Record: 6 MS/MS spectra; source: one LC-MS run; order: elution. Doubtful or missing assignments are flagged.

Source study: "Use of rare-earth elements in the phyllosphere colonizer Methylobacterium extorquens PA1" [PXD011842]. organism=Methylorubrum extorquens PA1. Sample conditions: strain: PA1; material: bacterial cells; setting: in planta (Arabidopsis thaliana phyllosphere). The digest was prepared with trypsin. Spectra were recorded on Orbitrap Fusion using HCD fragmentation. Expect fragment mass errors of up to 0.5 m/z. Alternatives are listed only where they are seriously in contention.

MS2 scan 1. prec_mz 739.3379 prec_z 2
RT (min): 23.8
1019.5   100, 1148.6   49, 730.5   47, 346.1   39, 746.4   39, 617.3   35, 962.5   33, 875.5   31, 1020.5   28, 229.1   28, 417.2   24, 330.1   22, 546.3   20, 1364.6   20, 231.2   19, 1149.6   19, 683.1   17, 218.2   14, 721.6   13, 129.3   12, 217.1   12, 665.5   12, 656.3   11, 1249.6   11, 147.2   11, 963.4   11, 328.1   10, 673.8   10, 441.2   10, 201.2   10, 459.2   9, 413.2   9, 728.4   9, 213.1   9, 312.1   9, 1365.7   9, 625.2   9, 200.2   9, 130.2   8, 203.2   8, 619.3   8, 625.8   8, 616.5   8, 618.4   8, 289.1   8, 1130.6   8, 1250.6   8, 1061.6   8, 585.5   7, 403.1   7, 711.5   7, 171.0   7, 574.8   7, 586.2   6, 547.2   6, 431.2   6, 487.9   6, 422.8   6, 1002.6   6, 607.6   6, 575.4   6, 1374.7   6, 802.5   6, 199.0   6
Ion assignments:
* 147.2 = y1
* 200.2 = y2-18
* 201.2 = a2 or y2-17
* 218.2 = y2
* 229.1 = b2
* 289.1 = y3
* 312.1 = b3-18
* 330.1 = b3
* 346.1 = y4
* 417.2 = y5
* 431.2 = a4
* 441.2 = b4-18
* 459.2 = b4
* 546.3 = y6
* 547.2 = y6 M+1
* 574.8 = y12^2
* 586.2 = b6-17
* 617.3 = y7
* 618.4 = y7 M+1
* 673.8 = y14-18^2
* 683.1 = y14^2
* 728.4 = y8-18
* 730.5 = parent-18^2
* 746.4 = y8
* 875.5 = y9
* 962.5 = y10
* 963.4 = y10 M+1
* 1002.6 = y11-17
* 1019.5 = y11
* 1020.5 = y11 M+1
* 1061.6 = b10
* 1130.6 = y12-18
* 1148.6 = y12
* 1149.6 = y12 M+1
* 1249.6 = y13
* 1250.6 = y13 M+1
* 1364.6 = y14
* 1365.7 = y14 M+1
Likeliest peptide: IN[Deamidated]TEGSEEAEAGAAK - 0.99

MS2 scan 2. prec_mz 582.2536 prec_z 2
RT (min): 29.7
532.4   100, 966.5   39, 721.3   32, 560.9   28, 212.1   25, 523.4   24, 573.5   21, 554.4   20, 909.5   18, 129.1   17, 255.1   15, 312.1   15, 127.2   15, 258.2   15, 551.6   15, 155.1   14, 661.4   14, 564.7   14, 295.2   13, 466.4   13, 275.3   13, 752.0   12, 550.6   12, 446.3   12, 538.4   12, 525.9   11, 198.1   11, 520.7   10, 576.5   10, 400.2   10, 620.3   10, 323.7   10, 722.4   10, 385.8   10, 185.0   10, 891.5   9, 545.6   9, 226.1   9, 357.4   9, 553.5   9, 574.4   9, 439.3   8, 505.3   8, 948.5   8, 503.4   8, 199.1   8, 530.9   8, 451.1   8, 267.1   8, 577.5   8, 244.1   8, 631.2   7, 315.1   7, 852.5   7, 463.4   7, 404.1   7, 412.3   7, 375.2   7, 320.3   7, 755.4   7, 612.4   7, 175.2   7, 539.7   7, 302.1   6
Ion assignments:
* 129.1 = y1-18
* 198.1 = b2
* 255.1 = b3
* 258.2 = y2-17
* 275.3 = y2
* 312.1 = b4
* 404.1 = y3
* 532.4 = y10^2
* 573.5 = parent-18^2
* 620.3 = y5
* 721.3 = y6
* 722.4 = y6 M+1
* 852.5 = y7
* 909.5 = y8
* 966.5 = y9
Likeliest peptide: [Carbamyl]-GPGGMTTDEQK - 0.85; alternatively something unlisted - 0.15

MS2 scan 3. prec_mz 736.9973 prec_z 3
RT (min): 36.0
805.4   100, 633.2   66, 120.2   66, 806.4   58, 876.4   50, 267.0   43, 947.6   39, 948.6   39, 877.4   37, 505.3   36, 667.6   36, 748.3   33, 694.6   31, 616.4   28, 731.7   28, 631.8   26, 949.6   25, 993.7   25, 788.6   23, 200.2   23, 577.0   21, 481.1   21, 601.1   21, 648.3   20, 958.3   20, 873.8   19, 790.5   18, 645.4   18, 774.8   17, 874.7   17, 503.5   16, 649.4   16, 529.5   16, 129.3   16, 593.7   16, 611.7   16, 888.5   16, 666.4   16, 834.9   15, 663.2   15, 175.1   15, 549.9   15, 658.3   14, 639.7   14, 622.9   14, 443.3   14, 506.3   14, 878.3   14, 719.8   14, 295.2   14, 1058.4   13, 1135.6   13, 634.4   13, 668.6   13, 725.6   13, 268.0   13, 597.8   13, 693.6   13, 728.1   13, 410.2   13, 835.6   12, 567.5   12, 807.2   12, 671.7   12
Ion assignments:
* 120.2 = imm(F)
* 175.1 = y1
* 295.2 = b2
* 410.2 = b3
* 505.3 = y4
* 506.3 = y4 M+1
* 622.9 = b11-18^2
* 631.8 = b11^2
* 633.2 = y5
* 634.4 = y5 M+1
* 658.3 = b12-18^2
* 667.6 = b12^2
* 748.3 = y6
* 774.8 = y15^2
* 790.5 = b6
* 805.4 = y7
* 806.4 = y7 M+1
* 876.4 = y8
* 947.6 = y9
Likeliest peptide: FFDDHKTN[Deamidated]GAQAAGDQGLC[Carbamidomethyl]R - 0.95

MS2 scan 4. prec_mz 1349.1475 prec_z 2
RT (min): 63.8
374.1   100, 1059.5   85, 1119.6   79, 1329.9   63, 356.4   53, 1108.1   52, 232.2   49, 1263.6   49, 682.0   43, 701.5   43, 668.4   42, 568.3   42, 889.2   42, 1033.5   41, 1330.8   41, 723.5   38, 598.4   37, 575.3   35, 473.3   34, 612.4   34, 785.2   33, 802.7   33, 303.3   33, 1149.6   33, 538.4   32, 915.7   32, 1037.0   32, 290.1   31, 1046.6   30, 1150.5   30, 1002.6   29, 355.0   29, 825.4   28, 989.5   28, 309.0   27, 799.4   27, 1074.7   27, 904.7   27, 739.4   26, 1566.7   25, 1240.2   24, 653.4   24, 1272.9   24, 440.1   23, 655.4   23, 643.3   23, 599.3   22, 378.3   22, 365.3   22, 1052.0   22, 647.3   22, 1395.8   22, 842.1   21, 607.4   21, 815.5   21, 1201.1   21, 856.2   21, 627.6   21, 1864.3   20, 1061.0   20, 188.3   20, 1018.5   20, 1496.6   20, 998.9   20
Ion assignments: none made
Likeliest peptide: unidentified

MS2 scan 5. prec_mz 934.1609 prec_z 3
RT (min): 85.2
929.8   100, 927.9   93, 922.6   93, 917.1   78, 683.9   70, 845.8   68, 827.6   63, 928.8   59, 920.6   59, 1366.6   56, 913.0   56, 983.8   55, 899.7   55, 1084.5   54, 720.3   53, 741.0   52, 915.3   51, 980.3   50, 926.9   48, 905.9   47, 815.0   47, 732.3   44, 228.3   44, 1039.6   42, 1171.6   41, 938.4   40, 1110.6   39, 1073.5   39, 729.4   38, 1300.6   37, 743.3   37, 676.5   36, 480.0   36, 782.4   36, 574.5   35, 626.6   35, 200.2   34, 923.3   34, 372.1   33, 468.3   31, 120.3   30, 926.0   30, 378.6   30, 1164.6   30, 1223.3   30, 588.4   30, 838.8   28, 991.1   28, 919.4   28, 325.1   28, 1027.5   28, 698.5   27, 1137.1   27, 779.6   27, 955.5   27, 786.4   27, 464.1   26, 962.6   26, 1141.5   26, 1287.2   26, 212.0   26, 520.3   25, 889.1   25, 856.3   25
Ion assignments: none made
Likeliest peptide: no confident match

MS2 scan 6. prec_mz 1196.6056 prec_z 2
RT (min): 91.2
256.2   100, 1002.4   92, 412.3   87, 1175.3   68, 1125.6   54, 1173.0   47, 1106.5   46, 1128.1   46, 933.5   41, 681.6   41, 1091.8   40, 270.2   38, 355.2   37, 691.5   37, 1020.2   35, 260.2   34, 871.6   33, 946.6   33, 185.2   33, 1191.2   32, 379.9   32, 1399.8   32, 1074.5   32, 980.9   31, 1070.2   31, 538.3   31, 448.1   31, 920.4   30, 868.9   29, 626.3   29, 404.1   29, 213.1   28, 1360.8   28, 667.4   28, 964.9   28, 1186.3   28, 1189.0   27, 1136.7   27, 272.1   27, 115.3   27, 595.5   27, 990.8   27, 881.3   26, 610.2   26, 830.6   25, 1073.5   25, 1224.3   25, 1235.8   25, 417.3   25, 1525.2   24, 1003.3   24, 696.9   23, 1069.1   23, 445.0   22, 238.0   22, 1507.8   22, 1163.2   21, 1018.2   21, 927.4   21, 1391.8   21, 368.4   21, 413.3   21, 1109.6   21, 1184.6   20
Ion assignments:
* 238.0 = b2-18
* 256.2 = b2
* 260.2 = y2
* 355.2 = b3
* 412.3 = b4
* 413.3 = b4 M+1
* 538.3 = y4
* 667.4 = y11^2
* 946.6 = y8
* 1002.4 = b10
* 1003.3 = b10 M+1
* 1069.1 = y20^2
* 1106.5 = y9
* 1125.6 = y21^2
Likeliest peptide: [Carbamyl]-VIVGISGGEFGVQC[Carbamidomethyl]HVTAYDLK - 0.40; alternatively something unlisted - 0.60